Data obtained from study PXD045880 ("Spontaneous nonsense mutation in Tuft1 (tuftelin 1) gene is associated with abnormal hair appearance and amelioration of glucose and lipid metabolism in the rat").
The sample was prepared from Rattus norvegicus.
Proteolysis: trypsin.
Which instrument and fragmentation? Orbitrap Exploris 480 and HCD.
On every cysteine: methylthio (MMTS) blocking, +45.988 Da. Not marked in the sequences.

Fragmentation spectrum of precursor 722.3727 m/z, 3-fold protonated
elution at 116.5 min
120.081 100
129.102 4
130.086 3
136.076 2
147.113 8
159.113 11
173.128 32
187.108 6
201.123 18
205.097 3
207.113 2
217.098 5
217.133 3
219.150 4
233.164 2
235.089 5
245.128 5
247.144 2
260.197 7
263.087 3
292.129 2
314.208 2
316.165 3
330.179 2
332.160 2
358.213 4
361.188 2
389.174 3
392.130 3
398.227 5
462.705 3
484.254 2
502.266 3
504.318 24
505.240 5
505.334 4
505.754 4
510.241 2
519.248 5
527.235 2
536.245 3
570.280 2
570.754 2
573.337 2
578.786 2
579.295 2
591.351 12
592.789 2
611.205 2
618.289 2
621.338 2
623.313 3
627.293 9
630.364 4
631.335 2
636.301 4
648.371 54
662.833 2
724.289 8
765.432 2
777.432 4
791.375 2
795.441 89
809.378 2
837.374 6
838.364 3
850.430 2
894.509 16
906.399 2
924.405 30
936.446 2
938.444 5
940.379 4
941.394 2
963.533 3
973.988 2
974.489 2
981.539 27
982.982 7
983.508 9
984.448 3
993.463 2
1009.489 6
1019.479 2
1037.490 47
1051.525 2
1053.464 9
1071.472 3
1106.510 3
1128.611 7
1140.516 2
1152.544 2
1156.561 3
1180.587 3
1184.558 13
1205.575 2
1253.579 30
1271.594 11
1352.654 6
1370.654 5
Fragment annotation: 120.081 [imm F], 795.441 [y7], 648.371 [y6], 1037.490 [b10], 173.128 [a2], 924.405 [b9], 1253.579 [b12-H2O], 981.539 [y9], 504.318 [y4], 201.123 [b2], 894.509 [y8], 1184.558 [b11], 591.351 [y5], 159.113 [internal-SV-CO], 1271.594 [b12], 627.293 [b12-H2O²⁺], 147.113 [y1], 1128.611 [y10], 982.982 [y18²⁺], 260.197 [y2], 1009.489 [a10], 187.108 [internal-SV], 1352.654 [b13-H2O], 1370.654 [b13], 519.248 [b10²⁺], 245.128 [internal-PF], 398.227 [y7²⁺], 777.432 [y7-H2O], 358.213 [internal-PFL], 129.102 [y1-H2O], 630.364 [y6-H2O], 219.150 [internal-VF-CO], 636.301 [b12²⁺], 963.533 [y9-H2O], 462.705 [b9²⁺], 130.086 [y1-NH3], 217.133 [internal-PF-CO], 623.313 [b6], 1156.561 [a11], 205.097 [internal-FG], 1019.479 [b10-H2O], 974.489 [y18-H2O²⁺ M+1], 906.399 [b9-H2O], 292.129 [internal-FGS], 510.241 [b10-H2O²⁺], 973.988 [y18-H2O²⁺], 247.144 [internal-VF], 314.208 [b3], 332.160 [internal-SPF], 573.337 [y5-H2O], 592.789 [b11²⁺]
Potential peptides:
  TVIGDHGDELFSVFGSPFLK (confidence 60%)
  TVIGDHGDEIFSVFGSPFLK (confidence 35%)
I/L variants: identical fragment masses.